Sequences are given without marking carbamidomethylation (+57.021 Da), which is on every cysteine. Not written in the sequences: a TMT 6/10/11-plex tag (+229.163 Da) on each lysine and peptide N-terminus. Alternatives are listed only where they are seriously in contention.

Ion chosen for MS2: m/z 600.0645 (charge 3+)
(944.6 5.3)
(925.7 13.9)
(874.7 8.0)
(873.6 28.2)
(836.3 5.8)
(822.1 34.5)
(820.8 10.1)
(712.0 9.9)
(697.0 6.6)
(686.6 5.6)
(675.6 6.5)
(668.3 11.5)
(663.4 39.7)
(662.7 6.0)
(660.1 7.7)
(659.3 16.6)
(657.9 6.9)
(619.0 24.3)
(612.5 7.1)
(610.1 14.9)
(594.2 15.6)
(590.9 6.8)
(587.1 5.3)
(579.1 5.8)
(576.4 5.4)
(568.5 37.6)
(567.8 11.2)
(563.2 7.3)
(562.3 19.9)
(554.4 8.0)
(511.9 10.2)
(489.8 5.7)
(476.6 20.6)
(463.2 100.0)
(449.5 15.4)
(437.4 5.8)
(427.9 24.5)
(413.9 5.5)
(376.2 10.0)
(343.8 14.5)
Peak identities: 376.2 -> y1+; 463.2 -> y2+; 562.3 -> y3+; 663.4 -> y4+; 873.6 -> y6+; 437.4 -> y6++; 944.6 -> y7+; 686.6 -> b2+; 343.8 -> b2++; 427.9 -> b4++; 925.7 -> b5+; 511.9 -> b6++; 568.5 -> b7++; 619.0 -> b8++; 712.0 -> b10++; 610.1 -> b8-H2O++; 594.2 -> p-H2O+++; 563.2 -> y3+ M+1; 874.7 -> y6+ M+1
Rank 1: KVPAAPITVSK
How sure: secure, 99%
Modified residues: only the fixed ones
Chemical formula: C75[13C]12H151N16[15N]3O20
Precursor mass error: +1.1 ppm
Matched intensity: 65%
Bond coverage: 8 of 10
From protein: Zinc finger protein 512B (ZNF512B, Q96KM6)
Location: 472-482
Observed mass: 1797.172 Da

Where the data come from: The material is from Homo sapiens. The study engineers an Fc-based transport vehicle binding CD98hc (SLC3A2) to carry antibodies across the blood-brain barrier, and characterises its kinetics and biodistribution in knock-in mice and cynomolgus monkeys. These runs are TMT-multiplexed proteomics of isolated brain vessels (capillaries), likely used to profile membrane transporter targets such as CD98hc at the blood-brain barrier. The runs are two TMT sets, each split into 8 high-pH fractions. Cleaved with trypsin. Instrument: Orbitrap Fusion (fragmentation by CID). Expect fragment mass errors of up to 0.5 m/z.